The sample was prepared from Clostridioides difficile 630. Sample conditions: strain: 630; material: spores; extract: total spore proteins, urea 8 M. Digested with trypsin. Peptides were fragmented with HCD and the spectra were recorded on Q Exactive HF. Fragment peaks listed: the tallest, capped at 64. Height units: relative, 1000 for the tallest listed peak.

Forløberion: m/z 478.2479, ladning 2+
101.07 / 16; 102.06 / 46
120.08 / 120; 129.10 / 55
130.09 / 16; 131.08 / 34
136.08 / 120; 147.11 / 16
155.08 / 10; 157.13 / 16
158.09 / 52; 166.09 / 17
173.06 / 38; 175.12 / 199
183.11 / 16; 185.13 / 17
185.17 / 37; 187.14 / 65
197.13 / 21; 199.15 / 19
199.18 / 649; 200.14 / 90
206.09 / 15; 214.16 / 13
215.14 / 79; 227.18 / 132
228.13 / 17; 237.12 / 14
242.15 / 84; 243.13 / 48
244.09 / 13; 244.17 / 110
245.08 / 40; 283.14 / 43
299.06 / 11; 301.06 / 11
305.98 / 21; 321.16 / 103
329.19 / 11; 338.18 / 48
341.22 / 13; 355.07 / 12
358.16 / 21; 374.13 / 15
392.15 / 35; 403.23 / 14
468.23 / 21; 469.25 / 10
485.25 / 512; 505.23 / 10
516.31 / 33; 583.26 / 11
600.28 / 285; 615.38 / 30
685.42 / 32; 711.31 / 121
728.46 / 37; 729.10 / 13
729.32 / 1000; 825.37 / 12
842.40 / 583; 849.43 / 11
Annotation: 175.12 -> y1 +R | 338.18 -> y2 +Y | 485.25 -> y3 +F | 600.28 -> y4 +D | 729.32 -> y5 +E | 842.40 -> y6 +L | 227.18 -> b2 +IL | 158.09 -> y1-17 | 321.16 -> y2-17 | 468.23 -> y3-17 | 711.31 -> y5-18 | 825.37 -> y6-17 | 199.18 -> a2 | 215.14 -> internal LE-28 | 243.13 -> internal LE | 245.08 -> internal ED | 358.16 -> internal LED | 374.13 -> internal EDF-18 | 392.15 -> internal EDF | 505.23 -> internal LEDF | 102.06 -> imm(E) | 120.08 -> imm(F) | 136.08 -> imm(Y)
Proposed sequence: ILEDFYR - 0.99
PTMs: none; Calculated mass: 954.4811 Da; Mass error: +0.2 ppm; Share of listed intensity explained: 80%; Bond coverage: 6 of 6; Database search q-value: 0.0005; Organism: Clostridioides difficile; Measured neutral mass: 954.481 Da